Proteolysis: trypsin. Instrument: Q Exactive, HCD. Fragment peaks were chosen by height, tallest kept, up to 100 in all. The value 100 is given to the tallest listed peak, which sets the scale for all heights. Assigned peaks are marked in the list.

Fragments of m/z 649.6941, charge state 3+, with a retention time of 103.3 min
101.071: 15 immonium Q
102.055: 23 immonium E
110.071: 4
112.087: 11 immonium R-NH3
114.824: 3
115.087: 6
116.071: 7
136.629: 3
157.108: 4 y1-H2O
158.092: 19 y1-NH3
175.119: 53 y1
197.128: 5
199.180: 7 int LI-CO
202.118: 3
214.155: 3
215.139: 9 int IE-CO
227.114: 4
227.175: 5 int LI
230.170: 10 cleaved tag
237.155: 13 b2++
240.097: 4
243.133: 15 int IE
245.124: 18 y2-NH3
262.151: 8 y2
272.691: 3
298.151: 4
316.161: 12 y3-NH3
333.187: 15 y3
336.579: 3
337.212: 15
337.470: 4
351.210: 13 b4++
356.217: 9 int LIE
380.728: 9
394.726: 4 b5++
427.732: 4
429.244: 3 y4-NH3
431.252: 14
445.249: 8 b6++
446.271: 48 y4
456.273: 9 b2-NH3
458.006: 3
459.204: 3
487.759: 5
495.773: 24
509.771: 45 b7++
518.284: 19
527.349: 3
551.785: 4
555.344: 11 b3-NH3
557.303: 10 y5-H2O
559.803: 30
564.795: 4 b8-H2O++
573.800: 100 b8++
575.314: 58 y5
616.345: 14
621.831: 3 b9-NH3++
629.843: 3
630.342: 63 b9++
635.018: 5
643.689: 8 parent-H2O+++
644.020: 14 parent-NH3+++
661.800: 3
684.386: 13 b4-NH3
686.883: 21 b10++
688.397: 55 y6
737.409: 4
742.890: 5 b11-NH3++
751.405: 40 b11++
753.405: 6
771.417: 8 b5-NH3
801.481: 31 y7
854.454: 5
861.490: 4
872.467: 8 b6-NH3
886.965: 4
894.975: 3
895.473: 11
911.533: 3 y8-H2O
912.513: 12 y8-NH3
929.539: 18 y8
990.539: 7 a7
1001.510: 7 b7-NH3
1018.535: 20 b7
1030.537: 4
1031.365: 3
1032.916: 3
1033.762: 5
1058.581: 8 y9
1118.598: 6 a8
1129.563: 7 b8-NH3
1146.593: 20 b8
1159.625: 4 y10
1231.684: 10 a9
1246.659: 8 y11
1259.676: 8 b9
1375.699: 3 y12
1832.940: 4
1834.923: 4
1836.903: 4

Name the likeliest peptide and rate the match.
[+229.1629]-SRVESTEQLIEIASR
Conf.: 99%

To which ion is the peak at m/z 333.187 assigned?
m/z 333.187, ion y3, the last 3 residues (ASR), charge 1+.

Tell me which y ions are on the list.
y1, y2, y3, y4, y5, y6, y7, y8, y9, y10, y11 and y12.